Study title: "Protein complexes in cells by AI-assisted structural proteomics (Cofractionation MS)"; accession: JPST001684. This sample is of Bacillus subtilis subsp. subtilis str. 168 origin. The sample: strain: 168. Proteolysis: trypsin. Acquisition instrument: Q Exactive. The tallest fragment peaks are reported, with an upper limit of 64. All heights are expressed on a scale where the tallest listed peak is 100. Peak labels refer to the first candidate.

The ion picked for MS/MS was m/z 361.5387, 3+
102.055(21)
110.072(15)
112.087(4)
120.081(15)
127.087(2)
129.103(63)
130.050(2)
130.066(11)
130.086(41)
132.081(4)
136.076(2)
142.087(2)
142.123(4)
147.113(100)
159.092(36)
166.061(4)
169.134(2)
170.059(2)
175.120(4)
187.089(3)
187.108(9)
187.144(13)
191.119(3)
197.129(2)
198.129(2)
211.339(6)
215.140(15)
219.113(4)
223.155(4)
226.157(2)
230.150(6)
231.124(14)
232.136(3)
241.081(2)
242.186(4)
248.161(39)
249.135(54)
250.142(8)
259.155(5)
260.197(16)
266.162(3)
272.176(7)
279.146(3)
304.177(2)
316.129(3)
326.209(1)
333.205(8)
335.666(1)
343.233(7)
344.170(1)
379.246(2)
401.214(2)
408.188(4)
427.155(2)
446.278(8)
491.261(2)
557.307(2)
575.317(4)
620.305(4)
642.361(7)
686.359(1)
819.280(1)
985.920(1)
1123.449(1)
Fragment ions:
mz,ion
147.113,y1 +K
260.197,y2 +L
446.278,y3 +W
575.317,y4 +E
266.162,b2 +KH
379.246,b3 +I
129.103,y1-H2O
130.086,y1-NH3
242.186,y2-H2O
557.307,y4-H2O
686.359,y5-H2O
344.170,y5-NH3²⁺
249.135,b2-NH3
491.261,b4-NH3
620.305,b5-NH3
316.129,int. EW
102.055,Imm-E
110.072,Imm-H
159.092,Imm-W
Peptide: KHIEEWLK
Conf.: high
Modifications: none
Calculated mass: 1081.5920 Da
Error: +2.1 ppm
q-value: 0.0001
From protein: CCA-adding enzyme (cca, P42977)
Species: Bacillus subtilis
Precursor neutral mass: 1081.594 Da
Stretches of unproven order: K1-H2